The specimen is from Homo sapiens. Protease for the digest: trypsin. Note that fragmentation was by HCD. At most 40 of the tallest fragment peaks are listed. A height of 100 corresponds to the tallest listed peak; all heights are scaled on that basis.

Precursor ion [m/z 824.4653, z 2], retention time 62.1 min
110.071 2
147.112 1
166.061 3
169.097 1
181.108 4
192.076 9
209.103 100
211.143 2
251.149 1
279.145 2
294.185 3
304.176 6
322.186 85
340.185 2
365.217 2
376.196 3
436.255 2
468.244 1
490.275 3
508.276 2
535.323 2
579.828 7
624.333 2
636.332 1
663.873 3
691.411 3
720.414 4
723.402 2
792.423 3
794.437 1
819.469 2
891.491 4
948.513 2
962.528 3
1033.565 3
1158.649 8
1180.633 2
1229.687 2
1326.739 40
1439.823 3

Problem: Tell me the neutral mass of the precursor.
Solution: 1646.916 Da, i.e. (m/z − 1.00728) × 2.

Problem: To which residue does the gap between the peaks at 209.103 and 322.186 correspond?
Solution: With a residue mass of 113.084, leucine or isoleucine (L/I) matches the gap of 113.083.

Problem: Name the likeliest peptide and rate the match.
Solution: AHIPAPLEQGVVAAFK, confident, 99%

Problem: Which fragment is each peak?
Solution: y1 at 147.112 | y3 at 365.217 | y4 at 436.255 | y5 at 535.323 | y7 at 691.411 | y8 at 819.469 | y9 at 948.513 | y11 at 1158.649 | y11++ at 579.828 | y12 at 1229.687 | y13 at 1326.739 | y13++ at 663.873 | y14 at 1439.823 | y14++ at 720.414 | b2 at 209.103 | b3 at 322.186 | b5 at 490.275 | b3-H2O at 304.176 | a2 at 181.108 | internal-PA at 169.097 | internal-IP at 211.143 | internal-HI at 251.149 | internal-PLE at 340.185 | internal-PLEQ at 468.244 | internal-PAPLE at 508.276 | internal-PLEQGV at 624.333 | internal-PAPLEQ at 636.332 | immonium H at 110.071

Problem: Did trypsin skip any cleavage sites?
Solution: No site was missed.